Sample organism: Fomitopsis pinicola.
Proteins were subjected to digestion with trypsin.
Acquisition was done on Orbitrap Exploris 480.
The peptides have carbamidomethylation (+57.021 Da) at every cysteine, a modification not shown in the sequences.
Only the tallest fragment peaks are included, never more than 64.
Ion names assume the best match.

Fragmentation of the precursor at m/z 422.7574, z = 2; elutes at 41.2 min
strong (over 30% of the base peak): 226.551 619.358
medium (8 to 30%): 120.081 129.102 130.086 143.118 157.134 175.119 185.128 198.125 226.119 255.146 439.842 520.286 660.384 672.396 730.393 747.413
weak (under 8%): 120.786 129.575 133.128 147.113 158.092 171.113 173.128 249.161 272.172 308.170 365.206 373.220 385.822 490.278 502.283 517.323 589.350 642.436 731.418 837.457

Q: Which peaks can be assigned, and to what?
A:
175.119 y1 +R
490.278 y4 +MLA
589.350 y5 +V
660.384 y6 +A
731.418 y7 +A
185.128 b2 +LA
158.092 y1-NH3
157.134 a2

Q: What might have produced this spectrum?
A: LAAVMLAR
Match probability: 99%

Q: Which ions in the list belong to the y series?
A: y1, y4, y5, y6 and y7.

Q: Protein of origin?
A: NAD-binding protein (FOMPIDRAFT_53559, S8EBS4, Fomitopsis schrenkii), residues 192 to 199.